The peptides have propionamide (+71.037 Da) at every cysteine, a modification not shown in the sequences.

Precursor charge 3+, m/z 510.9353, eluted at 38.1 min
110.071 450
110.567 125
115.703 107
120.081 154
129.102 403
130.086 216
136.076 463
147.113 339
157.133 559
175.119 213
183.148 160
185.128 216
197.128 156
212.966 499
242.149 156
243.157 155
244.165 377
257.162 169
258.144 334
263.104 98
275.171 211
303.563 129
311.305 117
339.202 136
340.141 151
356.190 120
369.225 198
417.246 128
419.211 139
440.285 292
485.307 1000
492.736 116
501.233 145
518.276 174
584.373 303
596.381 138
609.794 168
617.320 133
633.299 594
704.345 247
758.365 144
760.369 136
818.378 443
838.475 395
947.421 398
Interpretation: RVM[+31.9898]VDANEVPIQK
Match probability: 0.85
Lower-ranked matches: none
Molecular formula: C64H111N19O22S
Mass error: -2.0 ppm
Matched intensity: 46%
Bonds covered: 9 of 12
Stretches of unproven order: R1-M3, P10-I11
Annotated peaks:
110.071 450 none
110.567 125 none
115.703 107 none
120.081 154 none
129.102 403 y1-H2O
130.086 216 y1-NH3
136.076 463 none
147.113 339 y1
157.133 559 none
175.119 213 none
183.148 160 none
185.128 216 none
197.128 156 none
212.966 499 none
242.149 156 none
243.157 155 y4^2
244.165 377 none
257.162 169 y2-H2O
258.144 334 y2-NH3
263.104 98 none
275.171 211 y2
303.563 129 none
311.305 117 none
339.202 136 int. PIQ
340.141 151 none
356.190 120 none
369.225 198 none
417.246 128 none
419.211 139 b3
440.285 292 none
485.307 1000 y4
492.736 116 none
501.233 145 none
518.276 174 b4
584.373 303 y5
596.381 138 none
609.794 168 none
617.320 133 none
633.299 594 b5
704.345 247 b6
758.365 144 none
760.369 136 none
818.378 443 b7
838.475 395 none
947.421 398 b8

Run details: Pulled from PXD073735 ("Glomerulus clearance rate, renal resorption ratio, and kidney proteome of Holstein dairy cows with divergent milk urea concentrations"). The material is from Bos taurus. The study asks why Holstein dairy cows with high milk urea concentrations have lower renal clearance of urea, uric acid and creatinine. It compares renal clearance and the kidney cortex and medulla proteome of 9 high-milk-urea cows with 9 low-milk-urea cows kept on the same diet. Experimental condition: strain: German Holstein; material: kidney cortex and medulla; medium: total mixed ration, 15% crude protein. Proteolysis was carried out with trypsin. MS/MS acquired on Q Exactive HF.